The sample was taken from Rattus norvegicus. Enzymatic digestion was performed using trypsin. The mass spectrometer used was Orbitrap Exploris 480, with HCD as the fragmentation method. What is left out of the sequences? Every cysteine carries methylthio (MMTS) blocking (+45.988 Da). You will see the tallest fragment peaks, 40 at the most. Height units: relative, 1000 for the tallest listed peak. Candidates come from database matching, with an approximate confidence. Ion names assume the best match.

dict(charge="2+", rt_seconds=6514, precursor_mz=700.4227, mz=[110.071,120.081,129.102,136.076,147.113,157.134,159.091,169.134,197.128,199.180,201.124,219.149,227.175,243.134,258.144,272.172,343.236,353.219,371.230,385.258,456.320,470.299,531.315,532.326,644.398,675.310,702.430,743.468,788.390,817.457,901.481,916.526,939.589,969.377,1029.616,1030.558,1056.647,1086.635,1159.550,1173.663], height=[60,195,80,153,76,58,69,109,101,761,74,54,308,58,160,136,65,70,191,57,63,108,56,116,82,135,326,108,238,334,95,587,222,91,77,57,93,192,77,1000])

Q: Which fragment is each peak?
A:
272.17 y2
385.26 y3
532.33 y4
702.43 y6
817.46 y7
916.53 y8
1029.62 y9
1086.64 y10
1173.66 y11
227.18 b2
371.23 b4
353.22 b4-H2O
199.18 a2
343.24 a4
201.12 int IS
258.14 int ISG
120.08 immonium F

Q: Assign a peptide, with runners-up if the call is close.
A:
* IISGIVDGIFLPR, 99%

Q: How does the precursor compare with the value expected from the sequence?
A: That is an error of +5.3 ppm, since the calculated m/z is 700.4190.